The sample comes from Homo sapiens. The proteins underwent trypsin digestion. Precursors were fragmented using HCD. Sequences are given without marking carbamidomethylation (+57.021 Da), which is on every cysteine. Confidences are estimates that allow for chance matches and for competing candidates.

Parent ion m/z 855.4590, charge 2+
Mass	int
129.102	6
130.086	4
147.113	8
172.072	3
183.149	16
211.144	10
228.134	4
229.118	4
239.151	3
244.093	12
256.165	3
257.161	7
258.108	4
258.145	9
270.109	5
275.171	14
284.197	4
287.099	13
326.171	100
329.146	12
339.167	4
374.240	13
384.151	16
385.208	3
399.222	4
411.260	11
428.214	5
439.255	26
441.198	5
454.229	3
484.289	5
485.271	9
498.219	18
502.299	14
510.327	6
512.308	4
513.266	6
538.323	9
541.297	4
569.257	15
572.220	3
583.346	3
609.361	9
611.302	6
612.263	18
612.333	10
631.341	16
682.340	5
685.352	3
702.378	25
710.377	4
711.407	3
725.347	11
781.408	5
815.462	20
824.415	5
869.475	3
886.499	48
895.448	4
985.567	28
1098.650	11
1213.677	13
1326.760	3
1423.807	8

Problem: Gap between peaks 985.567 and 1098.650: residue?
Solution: It works out to 113.083, which fits leucine or isoleucine (L/I) (residue mass 113.084).

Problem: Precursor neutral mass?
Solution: 1708.903 Da, obtained as 2 × (m/z − 1.00728).

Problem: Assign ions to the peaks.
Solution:
- 147.113: y1 +K
- 275.171: y2 +Q
- 374.240: y3 +V
- 502.299: y4 +Q
- 631.341: y5 +E
- 702.378: y6 +A
- 815.462: y7 +L
- 886.499: y8 +A
- 985.567: y9 +V
- 1098.650: y10 +L
- 1213.677: y11 +D
- 1326.760: y12 +L
- 1423.807: y13 +P
- 172.072: b2 +[+43.0058]-AG
- 287.099: b3 +D
- 384.151: b4 +P
- 612.263: b6 +LD
- 725.347: b7 +L
- 824.415: b8 +V
- 895.448: b9 +A
- 129.102: y1-H2O
- 130.086: y1-NH3
- 257.161: y2-H2O
- 258.145: y2-NH3
- 484.289: y4-H2O
- 485.271: y4-NH3
- 685.352: y6-NH3
- 869.475: y8-NH3
- 183.149: int PL-CO
- 211.144: int PL
- 228.134: int QV
- 229.118: int LD
- 256.165: int ALA
- 258.108: int EQ
- 270.109: int GDP
- 284.197: int LVA
- 326.171: int DPL
- 329.146: int AEQ
- 385.208: int ALAE
- 399.222: int DLVA
- 428.214: int AEQV
- 439.255: int PLDL
- 441.198: int DPLD
- 538.323: int PLDLV
- 609.361: int PLDLVA

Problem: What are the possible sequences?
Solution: [+43.0058]-AGDPLDLVALAEQVQK
Confidence in the match: high, 99%

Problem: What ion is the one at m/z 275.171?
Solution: The peak at m/z 275.171 is y2: the last 2 residues (QK), charge 1+.

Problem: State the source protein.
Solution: Uncharacterized protein C1orf50 (C1orf50, Q9BV19), residues 50 to 65.

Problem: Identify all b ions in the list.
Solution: b2, b3, b4, b6, b7, b8 and b9.